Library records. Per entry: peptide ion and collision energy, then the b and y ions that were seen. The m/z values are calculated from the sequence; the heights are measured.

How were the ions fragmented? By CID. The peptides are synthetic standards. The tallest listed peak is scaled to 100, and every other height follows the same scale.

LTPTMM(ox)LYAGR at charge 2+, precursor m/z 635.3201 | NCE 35
215.139 1 b2
232.140 1 y2
290.166 1 y5++
303.178 1 y3
312.192 1 b3
363.684 1 y6++
413.239 1 b4
429.204 1 y7++
466.241 1 y4
479.728 1 y8++
528.254 100 y9++
544.280 1 b5
578.778 1 y10++
579.325 2 y5
691.315 1 b6
726.360 1 y6
804.399 1 b7
857.401 1 y7
958.448 1 y8
967.463 1 b8
1038.500 1 b9
1055.501 6 y9
1095.521 1 b10
1156.549 1 y10

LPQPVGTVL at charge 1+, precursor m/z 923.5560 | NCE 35
332.218 1 y3
339.203 5 b3
389.239 1 y4
436.255 19 b4
488.308 1 y5
535.324 19 b5
585.361 100 y6
592.345 9 b6
693.393 15 b7
713.419 18 y7
792.461 68 b8
810.472 21 y8

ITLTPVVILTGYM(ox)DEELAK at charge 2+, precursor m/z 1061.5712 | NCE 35
328.223 1 b3
331.234 3 y3
429.271 12 b4
460.277 6 y4
526.324 1 b5
536.237 1 y9++
589.319 9 y5
625.392 9 b6
643.303 3 y11++
699.845 2 y12++
704.346 10 y6
724.460 18 b7
749.379 2 y13++
798.913 2 y14++
837.544 22 b8
847.440 46 y15++
851.382 20 y7
897.963 8 y16++
950.628 21 b9
954.505 3 y17++
1014.445 41 y8
1051.676 10 b10
1071.466 90 y9
1108.698 11 b11
1172.514 100 y10
1271.761 9 b12
1285.598 84 y11
1398.682 60 y12
1418.796 5 b13
1497.750 23 y13
1533.823 3 b14
1596.819 3 y14
1662.866 3 b15
1693.872 60 y15
1791.908 4 b16
1794.919 5 y16
1904.993 4 b17
1908.003 1 y17
1976.030 4 b18